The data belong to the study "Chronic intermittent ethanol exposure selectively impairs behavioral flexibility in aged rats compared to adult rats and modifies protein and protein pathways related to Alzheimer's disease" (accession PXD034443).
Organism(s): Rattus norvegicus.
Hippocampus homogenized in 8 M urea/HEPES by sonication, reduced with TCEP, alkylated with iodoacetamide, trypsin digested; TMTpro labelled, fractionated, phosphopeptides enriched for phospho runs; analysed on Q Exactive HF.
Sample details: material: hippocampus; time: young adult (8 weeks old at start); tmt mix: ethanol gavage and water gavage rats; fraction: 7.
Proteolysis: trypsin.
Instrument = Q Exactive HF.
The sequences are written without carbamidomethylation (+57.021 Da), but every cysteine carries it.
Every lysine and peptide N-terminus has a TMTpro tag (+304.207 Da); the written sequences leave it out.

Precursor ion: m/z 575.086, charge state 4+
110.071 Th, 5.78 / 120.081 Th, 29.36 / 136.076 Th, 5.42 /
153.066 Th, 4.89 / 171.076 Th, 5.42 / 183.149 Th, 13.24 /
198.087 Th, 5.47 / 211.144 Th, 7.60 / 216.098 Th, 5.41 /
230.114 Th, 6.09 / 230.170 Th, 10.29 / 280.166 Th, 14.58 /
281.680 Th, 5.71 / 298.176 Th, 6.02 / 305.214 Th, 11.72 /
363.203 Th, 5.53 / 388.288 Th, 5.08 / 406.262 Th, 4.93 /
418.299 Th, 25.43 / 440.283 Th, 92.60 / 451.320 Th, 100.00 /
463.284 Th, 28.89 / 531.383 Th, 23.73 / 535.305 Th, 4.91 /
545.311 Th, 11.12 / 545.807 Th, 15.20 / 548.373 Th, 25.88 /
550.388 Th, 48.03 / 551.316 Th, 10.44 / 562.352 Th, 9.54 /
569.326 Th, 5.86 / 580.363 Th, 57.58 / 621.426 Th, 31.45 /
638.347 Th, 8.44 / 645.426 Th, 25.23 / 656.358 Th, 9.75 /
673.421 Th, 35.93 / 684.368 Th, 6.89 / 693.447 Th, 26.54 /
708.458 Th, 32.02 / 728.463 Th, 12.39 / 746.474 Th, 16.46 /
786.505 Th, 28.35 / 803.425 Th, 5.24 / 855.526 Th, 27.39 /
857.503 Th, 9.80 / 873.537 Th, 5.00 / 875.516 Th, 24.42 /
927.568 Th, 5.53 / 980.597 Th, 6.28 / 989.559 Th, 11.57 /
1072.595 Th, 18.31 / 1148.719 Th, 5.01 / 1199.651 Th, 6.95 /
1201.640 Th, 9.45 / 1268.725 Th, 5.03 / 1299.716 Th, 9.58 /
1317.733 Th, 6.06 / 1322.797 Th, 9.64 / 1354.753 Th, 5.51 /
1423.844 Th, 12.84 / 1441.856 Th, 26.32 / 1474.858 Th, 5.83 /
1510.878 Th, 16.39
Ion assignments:
y1+ +K	451.320
y2+ +E	580.363
y3+ +I	693.447
y6+ +SSI	980.597
b1+ +I	418.299
b2+ +L	531.383
b3+ +N	645.426
b4+ +T	746.474
b5+ +E	875.516
b6+ +N	989.559
b9+ +TQV	1317.733
y2-H2O+	562.352
y2-H2O++	281.680
b4-H2O+	728.463
b5-H2O+	857.503
b7-H2O+	1072.595
b8-NH3+	1201.640
b9-H2O+	1299.716
cleaved tag	305.214
Proposed peptides:
1. ILNTENTQVSSIIEK | near certain
Theoretical neutral mass: 2296.3135 Da
Bond coverage: 10 of 14
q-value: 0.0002
Stretches of unproven order: T7-V9, S10-I12